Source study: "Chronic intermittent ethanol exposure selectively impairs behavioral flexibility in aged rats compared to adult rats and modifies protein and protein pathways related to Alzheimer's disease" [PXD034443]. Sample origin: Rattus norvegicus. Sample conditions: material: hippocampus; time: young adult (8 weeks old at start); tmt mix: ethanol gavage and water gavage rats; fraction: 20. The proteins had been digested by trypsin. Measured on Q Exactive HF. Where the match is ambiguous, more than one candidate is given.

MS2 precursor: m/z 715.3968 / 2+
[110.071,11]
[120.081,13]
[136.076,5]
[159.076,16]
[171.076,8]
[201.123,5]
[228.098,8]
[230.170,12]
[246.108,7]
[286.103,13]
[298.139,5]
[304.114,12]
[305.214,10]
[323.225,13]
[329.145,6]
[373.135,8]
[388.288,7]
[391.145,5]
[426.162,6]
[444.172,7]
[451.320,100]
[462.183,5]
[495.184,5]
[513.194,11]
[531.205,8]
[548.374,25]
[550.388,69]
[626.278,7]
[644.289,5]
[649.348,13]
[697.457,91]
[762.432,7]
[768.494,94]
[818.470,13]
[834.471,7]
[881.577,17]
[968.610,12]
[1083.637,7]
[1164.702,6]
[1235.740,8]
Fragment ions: 120.081 (imm F), 159.076 (b2), 201.123 (int(SL)), 228.098 (b3-H2O), 246.108 (b3), 286.103 (int(STD-H2O)), 304.114 (int(STD)), 305.214 (cleaved tag), 329.145 (b4-H2O), 391.145 (int(STDS)), 444.172 (b5-H2O), 451.320 (y1), 462.183 (b5), 531.205 (b6-H2O), 550.388 (y2), 644.289 (b7-H2O), 697.457 (y3), 768.494 (y4), 881.577 (y5), 968.610 (y6), 1083.637 (y7)
Top candidate: SASTDSLAFVK[TMTpro] - very strong
Molecular formula: C57[13C]7H105N13[15N]2O21 | Bonds covered: 9 of 10 | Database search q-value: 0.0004 | Protein: Carnitine O-acetyltransferase (Crat, Q704S8) | Position in protein: 470-480 | Organism: Rattus norvegicus | Observed mass: 1428.779 Da